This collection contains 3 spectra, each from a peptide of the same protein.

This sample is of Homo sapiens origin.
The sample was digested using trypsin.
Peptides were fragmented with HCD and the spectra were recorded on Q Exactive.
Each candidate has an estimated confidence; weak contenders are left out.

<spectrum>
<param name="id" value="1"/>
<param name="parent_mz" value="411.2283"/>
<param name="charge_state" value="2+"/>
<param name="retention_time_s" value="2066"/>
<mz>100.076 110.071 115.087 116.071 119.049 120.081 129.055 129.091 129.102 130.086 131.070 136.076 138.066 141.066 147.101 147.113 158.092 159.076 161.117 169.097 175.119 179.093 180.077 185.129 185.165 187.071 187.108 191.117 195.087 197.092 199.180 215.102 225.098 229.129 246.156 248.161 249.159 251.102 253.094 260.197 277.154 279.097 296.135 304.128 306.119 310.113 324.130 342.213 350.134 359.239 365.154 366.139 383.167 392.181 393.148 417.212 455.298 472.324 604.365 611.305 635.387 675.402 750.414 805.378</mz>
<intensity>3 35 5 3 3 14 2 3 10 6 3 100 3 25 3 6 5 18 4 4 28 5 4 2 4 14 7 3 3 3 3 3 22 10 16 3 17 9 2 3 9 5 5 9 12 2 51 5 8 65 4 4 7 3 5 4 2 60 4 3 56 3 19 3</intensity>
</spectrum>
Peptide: ADYLIAR
Reliability: 99%
Not ruled out: -
Fragment ions:
immonium Y	136.076
y3	359.239
y4	472.324
y5	635.387
y1	175.119
y6	750.414
a2	159.076
int(YL-CO)	249.159
y2	246.156
b2	187.071
y2-NH3	229.129
int(YL)	277.154
int(DY-CO)	251.102
b3	350.134
y1-NH3	158.092
y3-NH3	342.213
int(DY)	279.097
int(DYL)	392.181
int(IA)	185.129
y4-NH3	455.298

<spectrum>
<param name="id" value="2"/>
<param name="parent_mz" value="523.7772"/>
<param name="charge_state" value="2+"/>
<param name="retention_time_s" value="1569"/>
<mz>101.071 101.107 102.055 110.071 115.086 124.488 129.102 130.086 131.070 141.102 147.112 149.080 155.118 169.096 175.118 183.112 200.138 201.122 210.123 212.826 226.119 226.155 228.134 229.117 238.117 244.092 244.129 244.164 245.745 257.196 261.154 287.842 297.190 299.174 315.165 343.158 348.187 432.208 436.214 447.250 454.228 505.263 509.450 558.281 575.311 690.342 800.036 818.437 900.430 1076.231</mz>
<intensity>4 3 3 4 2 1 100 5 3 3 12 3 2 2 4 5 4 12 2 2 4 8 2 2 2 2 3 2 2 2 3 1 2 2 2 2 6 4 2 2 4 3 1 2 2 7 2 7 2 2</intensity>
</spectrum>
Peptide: EVKDQVSNK
Reliability: 99%
Not ruled out: -
Fragment ions:
y1-H2O	129.102
a2	201.122
y1	147.112
y7	818.437
y6	690.342
y3	348.187
y1-NH3	130.086
b4-H2O	454.228
immonium Q	101.071
y2-NH3	244.129
immonium K	101.107
a1	102.055
y2	261.154
y5	575.311
int(QVS)	315.165
b8	900.430
int(DQV)	343.158
y5-NH3	558.281
b2	229.117
y4	447.250

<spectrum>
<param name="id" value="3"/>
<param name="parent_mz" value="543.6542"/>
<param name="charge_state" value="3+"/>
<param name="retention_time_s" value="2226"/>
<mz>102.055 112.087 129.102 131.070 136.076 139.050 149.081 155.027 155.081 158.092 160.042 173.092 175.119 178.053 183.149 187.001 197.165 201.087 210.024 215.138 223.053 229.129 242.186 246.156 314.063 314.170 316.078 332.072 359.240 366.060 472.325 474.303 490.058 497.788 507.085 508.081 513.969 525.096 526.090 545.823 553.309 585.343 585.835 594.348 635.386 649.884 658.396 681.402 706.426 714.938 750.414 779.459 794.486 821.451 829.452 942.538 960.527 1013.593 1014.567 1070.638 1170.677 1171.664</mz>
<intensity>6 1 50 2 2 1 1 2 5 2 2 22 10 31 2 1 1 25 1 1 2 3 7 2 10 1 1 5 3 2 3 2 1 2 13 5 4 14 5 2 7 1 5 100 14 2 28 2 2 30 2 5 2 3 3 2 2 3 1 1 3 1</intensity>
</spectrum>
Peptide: AELKPLRADYLIAR
Reliability: 99%
Not ruled out: -
Fragment ions:
y10²⁺	594.348
y12²⁺	714.938
y11²⁺	658.396
b2	201.087
a2	173.092
y5	635.386
y1	175.119
int(PLRAD)	553.309
int(LK)	242.186
immonium E	102.055
y10-NH3²⁺	585.835
y13²⁺	779.459
y7	821.451
y4	472.325
y3	359.240
y2-NH3	229.129
y2	246.156
y11-NH3²⁺	649.884
b9²⁺	497.788
y12-NH3²⁺	706.426
y1-NH3	158.092
y9²⁺	545.823
y6	750.414
y8-NH3	960.527
immonium Y	136.076
y10-H2O²⁺	585.343
immonium R-NH3	112.087
b3	314.170

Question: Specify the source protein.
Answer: Biotin--protein ligase (HLCS, P50747).

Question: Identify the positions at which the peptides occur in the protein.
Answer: EVKDQVSNK (28-36), AELKPLRADYLIAR (626-639), ADYLIAR (633-639).

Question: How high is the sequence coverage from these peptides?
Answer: 23 of 726 residues; coverage 3%.